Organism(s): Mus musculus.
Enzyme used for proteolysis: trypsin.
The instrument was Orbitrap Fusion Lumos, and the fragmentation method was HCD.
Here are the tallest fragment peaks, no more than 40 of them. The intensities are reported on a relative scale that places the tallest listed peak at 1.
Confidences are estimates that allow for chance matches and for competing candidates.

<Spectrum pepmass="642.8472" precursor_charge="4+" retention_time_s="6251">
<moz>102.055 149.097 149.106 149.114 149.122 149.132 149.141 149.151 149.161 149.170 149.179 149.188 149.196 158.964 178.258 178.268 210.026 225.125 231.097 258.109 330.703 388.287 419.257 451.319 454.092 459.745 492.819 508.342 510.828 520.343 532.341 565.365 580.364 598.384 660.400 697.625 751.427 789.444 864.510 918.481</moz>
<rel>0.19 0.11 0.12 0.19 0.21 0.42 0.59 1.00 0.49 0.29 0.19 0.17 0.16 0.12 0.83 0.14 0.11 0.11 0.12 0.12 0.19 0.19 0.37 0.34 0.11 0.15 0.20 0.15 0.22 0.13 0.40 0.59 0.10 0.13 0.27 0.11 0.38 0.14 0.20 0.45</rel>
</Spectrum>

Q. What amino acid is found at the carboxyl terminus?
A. That is lysine (K).

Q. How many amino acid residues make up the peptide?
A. Number of residues: 18.

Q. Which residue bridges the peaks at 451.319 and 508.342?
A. The gap is 57.023, which matches glycine (G), residue mass 57.021.

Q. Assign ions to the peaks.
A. 451.319 (y1), 508.342 (y2), 565.365 (y3), 751.427 (y5), 864.510 (y6), 419.257 (b1), 532.341 (b2), 660.400 (b3), 789.444 (b4), 918.481 (b5), 102.055 (E immonium)

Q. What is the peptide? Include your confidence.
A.
1. [+304.2071]-NLQEEISDLTEQLGEGGK[+304.2071]	very high

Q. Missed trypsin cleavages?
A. No missed sites.

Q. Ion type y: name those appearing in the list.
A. y1, y2, y3, y5 and y6.